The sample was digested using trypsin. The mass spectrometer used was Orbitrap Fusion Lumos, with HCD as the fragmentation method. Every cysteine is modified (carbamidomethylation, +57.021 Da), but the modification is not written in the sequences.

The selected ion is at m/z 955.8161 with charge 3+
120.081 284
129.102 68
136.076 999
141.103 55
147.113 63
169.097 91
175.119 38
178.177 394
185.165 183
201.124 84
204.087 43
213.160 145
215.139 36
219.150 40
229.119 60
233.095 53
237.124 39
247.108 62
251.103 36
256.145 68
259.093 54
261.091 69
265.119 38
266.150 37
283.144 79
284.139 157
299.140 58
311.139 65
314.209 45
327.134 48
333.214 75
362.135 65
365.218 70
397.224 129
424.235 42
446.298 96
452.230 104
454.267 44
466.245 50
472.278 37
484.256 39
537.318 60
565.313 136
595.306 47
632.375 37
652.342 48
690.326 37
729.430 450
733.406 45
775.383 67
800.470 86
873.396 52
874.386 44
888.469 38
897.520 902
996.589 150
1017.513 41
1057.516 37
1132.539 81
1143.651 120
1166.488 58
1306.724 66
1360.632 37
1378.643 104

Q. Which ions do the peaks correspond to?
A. 147.11 = y_1, 333.21 = y_3, 446.30 = y_4, 632.38 = y_5, 729.43 = y_6, 365.22 = y_6^2+, 800.47 = y_7, 897.52 = y_8, 996.59 = y_9, 1143.65 = y_10, 1306.72 = y_11, 213.16 = b_2, 314.21 = b_3, 472.28 = b_5, 775.38 = b_8, 888.47 = b_9, 1017.51 = b_10, 1132.54 = b_11, 129.10 = y_1-H2O, 215.14 = y_4-NH3^2+, 454.27 = b_5-H2O, 1378.64 = b_13-H2O, 185.17 = a_2, 141.10 = PA-CO internal, 169.10 = PA internal, 201.12 = VT internal, 229.12 = DL internal, 237.12 = YT-CO internal, 247.11 = YT-H2O internal, 256.15 = PW-CO internal, 265.12 = YT internal, 266.15 = PAP internal, 283.14 = YF-CO internal, 284.14 = PW internal, 299.14 = YY-CO internal, 311.14 = YF internal, 327.13 = YY internal, 397.22 = PWL internal, 452.23 = PAPW internal, 484.26 = PWLS internal, 565.31 = PAPWL internal, 652.34 = PAPWLS internal, 120.08 = F immonium, 136.08 = Y immonium

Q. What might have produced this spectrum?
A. IVTSASTDLQ[+0.9840]DYTYYFVPAPWLSVK (high)

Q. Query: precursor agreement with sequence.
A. We calculate m/z 955.8126, so the error is +3.6 ppm.